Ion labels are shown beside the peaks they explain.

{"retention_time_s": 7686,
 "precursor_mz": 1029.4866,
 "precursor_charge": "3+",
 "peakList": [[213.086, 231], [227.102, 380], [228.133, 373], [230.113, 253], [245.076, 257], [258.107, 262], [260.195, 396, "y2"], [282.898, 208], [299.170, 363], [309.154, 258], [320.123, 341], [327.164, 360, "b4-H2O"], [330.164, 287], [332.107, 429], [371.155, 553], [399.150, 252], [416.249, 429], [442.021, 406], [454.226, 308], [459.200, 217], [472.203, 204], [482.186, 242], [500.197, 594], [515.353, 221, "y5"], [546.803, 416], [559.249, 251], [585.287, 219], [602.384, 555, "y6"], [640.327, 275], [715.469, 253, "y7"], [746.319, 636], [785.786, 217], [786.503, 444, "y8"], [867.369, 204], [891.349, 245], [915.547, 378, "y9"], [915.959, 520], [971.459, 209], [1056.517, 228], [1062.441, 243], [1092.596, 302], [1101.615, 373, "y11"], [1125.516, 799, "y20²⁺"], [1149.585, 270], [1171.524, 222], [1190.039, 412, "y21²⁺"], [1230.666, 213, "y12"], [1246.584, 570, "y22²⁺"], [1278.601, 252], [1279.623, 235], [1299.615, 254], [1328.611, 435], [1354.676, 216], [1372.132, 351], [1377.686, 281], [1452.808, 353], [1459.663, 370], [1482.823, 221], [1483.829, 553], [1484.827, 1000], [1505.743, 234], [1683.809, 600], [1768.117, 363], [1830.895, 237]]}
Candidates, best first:
#1 GLSSSYLEPDRYDDEEEGEEAISLAAIK [high]
Modifications: none
Theoretical neutral mass: 3085.4251 Da
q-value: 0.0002

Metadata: Taxonomy: Sparus aurata. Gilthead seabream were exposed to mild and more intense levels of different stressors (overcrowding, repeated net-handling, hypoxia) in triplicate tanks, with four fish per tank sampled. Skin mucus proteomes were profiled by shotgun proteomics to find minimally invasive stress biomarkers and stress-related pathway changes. Conditions of this sample: material: skin mucus; treatment: hypoxia. Peptides were generated by digestion with trypsin. The peptides were measured on Q Exactive.